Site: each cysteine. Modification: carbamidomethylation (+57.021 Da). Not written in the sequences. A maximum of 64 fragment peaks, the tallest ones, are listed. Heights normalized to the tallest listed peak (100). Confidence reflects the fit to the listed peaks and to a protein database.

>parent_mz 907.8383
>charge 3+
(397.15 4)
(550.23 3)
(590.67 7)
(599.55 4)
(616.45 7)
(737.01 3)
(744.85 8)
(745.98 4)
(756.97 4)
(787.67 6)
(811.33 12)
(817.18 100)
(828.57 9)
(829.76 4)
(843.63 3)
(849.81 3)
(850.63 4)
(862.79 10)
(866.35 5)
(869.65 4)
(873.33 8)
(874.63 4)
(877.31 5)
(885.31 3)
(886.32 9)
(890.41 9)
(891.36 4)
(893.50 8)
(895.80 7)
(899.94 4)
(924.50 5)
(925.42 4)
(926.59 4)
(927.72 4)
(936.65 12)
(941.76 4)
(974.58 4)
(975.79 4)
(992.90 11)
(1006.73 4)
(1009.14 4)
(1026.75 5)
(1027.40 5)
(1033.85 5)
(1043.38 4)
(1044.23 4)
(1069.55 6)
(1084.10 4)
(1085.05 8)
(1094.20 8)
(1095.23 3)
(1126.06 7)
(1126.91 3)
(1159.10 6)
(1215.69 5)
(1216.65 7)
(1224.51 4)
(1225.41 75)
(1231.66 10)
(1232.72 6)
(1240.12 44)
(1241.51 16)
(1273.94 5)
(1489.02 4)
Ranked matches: no confident match
Measured neutral mass: 2720.493 Da

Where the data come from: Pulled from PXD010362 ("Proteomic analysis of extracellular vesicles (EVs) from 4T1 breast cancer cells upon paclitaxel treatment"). The sample derives from Mus musculus. Conditions of this sample: strain: 4T1; material: extracellular vesicles; treatment: vehicle (cremophor); time: 72 h; medium: EV-depleted medium with 5% FBS. The instrument in this experiment was LTQ Orbitrap Elite. MS2 resolution: low (0.5 m/z tolerance).